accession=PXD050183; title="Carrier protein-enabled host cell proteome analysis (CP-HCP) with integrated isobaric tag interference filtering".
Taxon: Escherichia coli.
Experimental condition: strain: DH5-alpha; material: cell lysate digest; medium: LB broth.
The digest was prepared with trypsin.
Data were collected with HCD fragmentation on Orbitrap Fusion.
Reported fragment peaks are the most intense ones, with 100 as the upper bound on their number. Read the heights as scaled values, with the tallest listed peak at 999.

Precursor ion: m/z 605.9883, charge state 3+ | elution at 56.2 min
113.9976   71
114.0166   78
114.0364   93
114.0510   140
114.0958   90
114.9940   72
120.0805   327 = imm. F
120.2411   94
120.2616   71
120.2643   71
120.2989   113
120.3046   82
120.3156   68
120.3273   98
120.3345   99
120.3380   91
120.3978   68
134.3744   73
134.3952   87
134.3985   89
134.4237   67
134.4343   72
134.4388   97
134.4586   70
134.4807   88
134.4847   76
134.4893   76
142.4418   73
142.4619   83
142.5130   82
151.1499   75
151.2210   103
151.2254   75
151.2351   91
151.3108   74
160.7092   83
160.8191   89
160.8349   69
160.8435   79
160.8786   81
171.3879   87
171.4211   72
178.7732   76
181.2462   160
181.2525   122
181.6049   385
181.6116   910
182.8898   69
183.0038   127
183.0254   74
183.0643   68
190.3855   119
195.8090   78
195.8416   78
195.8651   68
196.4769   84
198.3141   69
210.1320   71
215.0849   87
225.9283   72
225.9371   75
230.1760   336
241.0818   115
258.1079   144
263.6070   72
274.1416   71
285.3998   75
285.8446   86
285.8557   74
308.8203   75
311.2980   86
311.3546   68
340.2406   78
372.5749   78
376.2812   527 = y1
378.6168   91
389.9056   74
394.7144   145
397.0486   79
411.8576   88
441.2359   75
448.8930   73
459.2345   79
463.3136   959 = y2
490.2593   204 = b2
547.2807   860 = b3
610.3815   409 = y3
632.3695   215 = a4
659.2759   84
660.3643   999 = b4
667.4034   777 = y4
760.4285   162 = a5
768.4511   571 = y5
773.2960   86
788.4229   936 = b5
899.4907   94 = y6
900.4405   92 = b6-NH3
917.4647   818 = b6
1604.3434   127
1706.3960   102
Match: (tmt)-EMGLQEMTGFSK(tmt) (very strong)
Molecular formula: C73[13C]8H132N16[15N]2O24S2
Mass error: +6.5 ppm
Explained intensity: 48%
Cleavages seen: 10 of 11
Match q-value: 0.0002
Observed mass: 1814.943 Da